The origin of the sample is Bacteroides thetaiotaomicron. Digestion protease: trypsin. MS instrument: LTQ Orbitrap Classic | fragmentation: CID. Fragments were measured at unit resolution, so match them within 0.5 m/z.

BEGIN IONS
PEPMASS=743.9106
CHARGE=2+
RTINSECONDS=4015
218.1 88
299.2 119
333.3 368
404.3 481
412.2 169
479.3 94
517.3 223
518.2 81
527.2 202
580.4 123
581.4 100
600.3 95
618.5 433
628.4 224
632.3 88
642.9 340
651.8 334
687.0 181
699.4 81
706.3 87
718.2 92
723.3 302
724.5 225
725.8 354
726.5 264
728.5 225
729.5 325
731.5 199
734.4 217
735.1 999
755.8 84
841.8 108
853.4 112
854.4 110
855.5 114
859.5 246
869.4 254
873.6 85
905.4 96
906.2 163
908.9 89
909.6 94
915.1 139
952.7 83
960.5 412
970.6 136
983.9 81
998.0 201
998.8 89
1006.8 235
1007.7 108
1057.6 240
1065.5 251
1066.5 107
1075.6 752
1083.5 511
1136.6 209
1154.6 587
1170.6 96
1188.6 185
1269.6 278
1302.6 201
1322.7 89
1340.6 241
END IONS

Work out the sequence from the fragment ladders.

Since the precursor at m/z 743.9106 has charge 2+, its neutral mass is 1485.807 Da.

y fragments, read from the C-terminus, starting with one water and one proton (19.018):
y2 218.1: +199.1 = a gap that may be A + K/Q (this step gives no order)
y3 333.3: +115.2 = D
y4 404.3: +71.0 = A
y5 517.3: +113.0 = L/I
y6 618.5: +101.2 = T
y8 859.5: +241.0 = a gap that may be K/Q + L/I (this step gives no order)
y9 960.5: +101.0 = T
y10 1075.6: +115.1 = D
y11 1188.6: +113.0 = L/I
y12 1302.6: +114.0 = N
The gap from the last y ion to the whole peptide (MH+) is 184.2, which corresponds to a gap that may be A + L/I, or P + S (this step gives no order)

b ladder, starting at 1.007 for a proton, read from the N-terminus:
b 299.2: +298.2 = a gap of unknown composition
b 412.2: +113.0 = L/I
b 527.2: +115.0 = D
b 628.4: +101.2 = T
b 869.4: +241.0 = a gap that may be K/Q + L/I (this step gives no order)
b 970.6: +101.2 = T
b 1083.5: +112.9 = L/I
b 1154.6: +71.1 = A
b 1269.6: +115.0 = D
b 1340.6: +71.0 = A
Step from the final b ion to the whole peptide (MH+ - H2O): 128.2 = K/Q

These singly charged ions give only part of the sequence: <gap 184.2>NLDT<gap 241.0>TLADA(K/Q). Each L may be isoleucine.

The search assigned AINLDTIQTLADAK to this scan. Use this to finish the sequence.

The gap of 184.2 is AI, calculated 184.121.
The gap of 241.0 is IQ, calculated 241.143.
Peptide mass: 1485.804 Da (calculated).

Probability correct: 99%
Assignments:
precursor-H2O^2+ 735.1
y10 1075.6
b11 1154.6
b10 1083.5
y4 404.3
y6 618.5
y9 960.5
y3 333.3
y12^2+ 651.8
b7-H2O 723.3
b12 1269.6
b8 869.4
b10-H2O 1065.5
y8 859.5
b13 1340.6
y10-H2O 1057.6
b6 628.4
y5 517.3
b11-H2O 1136.6
b5 527.2
y12 1302.6
y11 1188.6
b4 412.2
b9 970.6
b3 299.2
y11-H2O 1170.6
a6 or y6-H2O 600.3
b13-H2O 1322.7
y2 218.1
y5 isotope 518.2